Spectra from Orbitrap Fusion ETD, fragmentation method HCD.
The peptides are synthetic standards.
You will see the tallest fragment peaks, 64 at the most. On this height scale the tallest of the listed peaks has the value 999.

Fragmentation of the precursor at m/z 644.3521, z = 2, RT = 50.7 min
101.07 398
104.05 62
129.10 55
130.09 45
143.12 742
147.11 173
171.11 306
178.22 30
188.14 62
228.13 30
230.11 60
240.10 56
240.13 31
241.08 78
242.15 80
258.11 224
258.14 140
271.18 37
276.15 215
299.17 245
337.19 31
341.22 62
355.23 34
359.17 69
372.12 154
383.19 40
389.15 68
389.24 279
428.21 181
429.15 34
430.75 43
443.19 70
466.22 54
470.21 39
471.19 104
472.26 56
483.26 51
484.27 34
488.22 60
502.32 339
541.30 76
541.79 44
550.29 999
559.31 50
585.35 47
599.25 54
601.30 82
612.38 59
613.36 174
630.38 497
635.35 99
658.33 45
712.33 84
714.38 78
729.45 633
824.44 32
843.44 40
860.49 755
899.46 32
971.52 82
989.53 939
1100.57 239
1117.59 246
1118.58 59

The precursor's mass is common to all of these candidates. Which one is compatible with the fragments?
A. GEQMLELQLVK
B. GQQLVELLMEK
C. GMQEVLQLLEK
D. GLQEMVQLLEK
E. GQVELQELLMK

GLQEMVQLLEK, labeled D.

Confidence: 0.99
Matched peaks: 550.29 y9-H2O²⁺, 989.53 y8, 860.49 y7, 143.12 a2, 729.45 y6, 630.38 y5, 101.07 Q immonium, 502.32 y4, 171.11 b2, 389.24 y3, 1117.59 y9, 299.17 b3, 1100.57 y9-NH3, 258.11 internal-QE, 276.15 y2, 428.21 b4, 613.36 y5-NH3, 147.11 y1, 258.14 y2-H2O, 635.35 precursor-H2O²⁺, 971.52 y8-H2O, 242.15 internal-LQ, 359.17 internal-MVQ, 389.15 internal-QEM, 104.05 M immonium, 341.22 internal-VQL, 488.22 internal-QEMV, 230.11 internal-QE-CO, 612.38 y5-H2O, 1118.58 y9 13C, 240.10 internal-QE-H2O, 472.26 internal-MVQL, 129.10 y1-H2O, 130.09 y1-NH3, 658.33 b6, 430.75 y7²⁺, 271.18 a3, 484.27 internal-QLLE, 355.23 internal-QLL, 899.46 b8, 228.13 internal-VQ